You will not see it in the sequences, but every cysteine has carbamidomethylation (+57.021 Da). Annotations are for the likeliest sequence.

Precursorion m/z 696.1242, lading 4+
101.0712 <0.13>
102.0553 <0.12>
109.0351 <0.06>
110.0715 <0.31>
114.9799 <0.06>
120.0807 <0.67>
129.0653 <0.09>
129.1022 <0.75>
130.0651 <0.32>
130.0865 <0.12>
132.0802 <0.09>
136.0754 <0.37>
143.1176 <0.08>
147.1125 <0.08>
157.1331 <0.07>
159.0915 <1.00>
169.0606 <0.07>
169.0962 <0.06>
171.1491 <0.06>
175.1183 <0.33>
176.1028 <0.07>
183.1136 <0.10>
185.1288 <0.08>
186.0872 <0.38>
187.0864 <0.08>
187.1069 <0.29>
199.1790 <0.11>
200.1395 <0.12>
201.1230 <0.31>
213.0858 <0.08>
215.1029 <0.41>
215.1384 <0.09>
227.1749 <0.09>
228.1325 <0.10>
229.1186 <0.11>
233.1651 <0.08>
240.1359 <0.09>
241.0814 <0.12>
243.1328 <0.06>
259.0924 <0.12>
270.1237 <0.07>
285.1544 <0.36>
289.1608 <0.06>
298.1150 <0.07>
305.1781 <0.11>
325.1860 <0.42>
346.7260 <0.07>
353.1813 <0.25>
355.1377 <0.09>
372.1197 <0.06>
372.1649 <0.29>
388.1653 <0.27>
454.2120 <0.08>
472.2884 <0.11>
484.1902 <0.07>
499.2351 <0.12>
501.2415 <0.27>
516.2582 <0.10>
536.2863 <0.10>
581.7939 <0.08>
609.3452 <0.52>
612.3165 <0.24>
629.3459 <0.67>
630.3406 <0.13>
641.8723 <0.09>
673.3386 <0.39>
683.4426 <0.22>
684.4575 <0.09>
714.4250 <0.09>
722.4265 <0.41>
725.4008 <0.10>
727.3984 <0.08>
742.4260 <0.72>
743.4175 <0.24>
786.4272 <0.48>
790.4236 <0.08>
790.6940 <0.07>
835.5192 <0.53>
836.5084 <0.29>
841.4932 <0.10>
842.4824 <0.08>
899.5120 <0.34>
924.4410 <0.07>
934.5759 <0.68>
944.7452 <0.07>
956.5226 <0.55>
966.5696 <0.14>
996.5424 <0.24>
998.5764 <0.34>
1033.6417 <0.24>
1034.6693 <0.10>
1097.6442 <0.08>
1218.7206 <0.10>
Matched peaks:
imm. W 159.0915
b6 742.4260
y8-CH4SO 934.5759
b5 629.3459
b8 956.5226
y5-CH4SO 609.3452
y6 786.4272
y6-CH4SO 722.4265
y5 673.3386
int. GQV 285.1544
y7 899.5120
y8 998.5764
y1 175.1183
imm. H 110.0715
int. WGQ 372.1649
int. LCN 388.1653
b5-NH3 612.3165
y9-CH4SO 1033.6417
imm. Q 101.0712
imm. E 102.0553
b4-NH3 499.2351
y4-CH4SO 472.2884
y11-CH4SO 1218.7206
b4 516.2582
y4 536.2863
b6-NH3 725.4008
b7 841.4932
y11^2 641.8723
y9 1097.6442
y13-H2O^2 790.4236
Potential peptides:
- KLCNLLVDVEEWGQVVIIHM[Oxidation]LTR	very high, 99%
Error: -1.4 ppm
Share of listed intensity explained: 49%
Protein: AP-3 complex subunit beta-1 (AP3B1, O00203)
Position in protein: 228-250
Neutral mass: 2780.468 Da
Residues whose order the peaks leave open: K1-N4, V9-W12, G13-Q14, M20-T22

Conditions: The specimen is from Homo sapiens. Proteome profiling of primary human dermal fibroblasts and endothelial cells stimulated with interleukin 1-beta, fractionated into secreted, cytoplasmic and nuclear proteins, to define cell type-specific inflammatory signatures. This dataset holds the nuclear protein fraction of stimulated fibroblasts only. Conditions of this sample: material: fibroblast cells; treatment: interleukin 1-beta; extract: nuclear protein fraction; method: data-dependent LC-MS/MS, Q Exactive, label-free. Protease: trypsin. Fragmentation = HCD.